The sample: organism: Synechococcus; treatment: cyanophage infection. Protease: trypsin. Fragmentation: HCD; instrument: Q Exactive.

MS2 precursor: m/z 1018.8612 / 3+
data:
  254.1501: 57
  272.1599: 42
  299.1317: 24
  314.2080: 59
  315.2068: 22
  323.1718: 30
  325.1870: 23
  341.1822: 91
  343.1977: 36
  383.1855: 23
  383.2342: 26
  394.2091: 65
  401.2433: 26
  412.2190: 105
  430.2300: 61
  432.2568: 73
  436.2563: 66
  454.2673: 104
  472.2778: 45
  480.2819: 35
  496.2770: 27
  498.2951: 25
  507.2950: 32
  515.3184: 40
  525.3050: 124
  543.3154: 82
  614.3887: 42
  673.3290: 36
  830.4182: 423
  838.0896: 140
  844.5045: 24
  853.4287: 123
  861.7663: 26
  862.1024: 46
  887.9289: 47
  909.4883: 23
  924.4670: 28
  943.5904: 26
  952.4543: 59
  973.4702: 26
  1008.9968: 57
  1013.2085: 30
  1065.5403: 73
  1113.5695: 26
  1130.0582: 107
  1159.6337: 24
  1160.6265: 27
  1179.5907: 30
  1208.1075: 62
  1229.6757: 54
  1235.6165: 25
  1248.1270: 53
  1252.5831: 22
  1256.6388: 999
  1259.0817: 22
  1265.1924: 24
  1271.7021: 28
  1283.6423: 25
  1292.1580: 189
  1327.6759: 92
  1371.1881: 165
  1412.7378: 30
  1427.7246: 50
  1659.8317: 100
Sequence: SLLSAAPGVELIEDPATNRFPMPTDVTGR [almost certain, 99%]
PTMs: none; Theoretical neutral mass: 3053.5492 Da; Mass error: +4.1 ppm; Matched intensity: 70%; Backbone bonds with an ion: 15 of 28; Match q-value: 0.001; Precursor neutral mass: 3053.562 Da
Fragment ions:
- 432.2568: y4
- 973.4702: y9
- 1659.8317: y15
- 830.4182: y15^2+
- 887.9289: y16^2+
- 952.4543: y17^2+
- 1008.9968: y18^2+
- 1065.5403: y19^2+
- 1130.0582: y20^2+
- 1179.5907: y21^2+
- 1208.1075: y22^2+
- 1256.6388: y23^2+
- 1292.1580: y24^2+
- 1327.6759: y25^2+
- 1371.1881: y26^2+
- 1427.7246: y27^2+
- 314.2080: b3
- 401.2433: b4
- 472.2778: b5
- 543.3154: b6
- 1248.1270: y23-17^2+
- 1283.6423: y24-17^2+
- 383.2342: b4-18
- 454.2673: b5-18
- 525.3050: b6-18
- 515.3184: a6
- 254.1501: internal-PGV
- 272.1599: internal-LSA
- 325.1870: internal-APGV
- 343.1977: internal-LSAA
- 496.2770: internal-PGVEL